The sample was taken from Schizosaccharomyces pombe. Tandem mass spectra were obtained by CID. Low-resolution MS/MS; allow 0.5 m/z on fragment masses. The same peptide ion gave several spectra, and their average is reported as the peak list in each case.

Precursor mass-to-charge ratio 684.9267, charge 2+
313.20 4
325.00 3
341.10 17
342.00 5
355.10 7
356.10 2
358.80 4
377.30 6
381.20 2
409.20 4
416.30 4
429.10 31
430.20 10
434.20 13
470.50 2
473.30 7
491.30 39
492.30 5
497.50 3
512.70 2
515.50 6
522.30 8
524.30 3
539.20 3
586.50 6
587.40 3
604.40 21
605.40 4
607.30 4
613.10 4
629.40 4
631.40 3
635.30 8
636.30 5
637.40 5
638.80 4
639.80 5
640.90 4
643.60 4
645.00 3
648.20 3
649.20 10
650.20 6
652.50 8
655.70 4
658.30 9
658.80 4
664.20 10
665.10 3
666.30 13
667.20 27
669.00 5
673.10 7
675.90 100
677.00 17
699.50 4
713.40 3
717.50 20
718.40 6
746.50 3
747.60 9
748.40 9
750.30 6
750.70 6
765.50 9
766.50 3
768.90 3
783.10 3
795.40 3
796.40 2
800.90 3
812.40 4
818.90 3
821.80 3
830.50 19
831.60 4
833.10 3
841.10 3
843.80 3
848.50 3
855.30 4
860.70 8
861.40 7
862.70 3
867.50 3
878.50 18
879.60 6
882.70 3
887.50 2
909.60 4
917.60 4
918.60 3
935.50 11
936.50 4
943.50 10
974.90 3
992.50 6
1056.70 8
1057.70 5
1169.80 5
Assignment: QAILLLLLGGTEK [0.99]
Modifications: none
Elemental formula: C63H113N15O18
Share of listed intensity explained: 51%
Bonds covered: 9 of 12
Protein: DNA replication licensing factor mcm3 (mcm3, P30666)
Taxon: Schizosaccharomyces pombe
Order taken from the database: Q1-A2, T11-K13
Ions assigned:
prec-H2O²⁺	675.90
y5	491.30
y6	604.40
y7	717.50
y8	830.50
b8	878.50
y4	434.20
b9	935.50
y9	943.50
b7-NH3	748.40
b7-H2O	747.60
b7	765.50
b6-NH3	635.30
y10	1056.70
b8-H2O	860.70
b5-NH3	522.30
b6	652.50
y7 M+1	718.40
b8 M+1	879.60
y3	377.30
b10	992.50
y5 M+1	492.30
y10 M+1	1057.70
y11	1169.80
y6 M+1	605.40
y8 M+1	831.60
b4-NH3	409.20
b9 M+1	936.50
b3	313.20
b9-H2O	917.60
b5	539.20
b7 M+1	766.50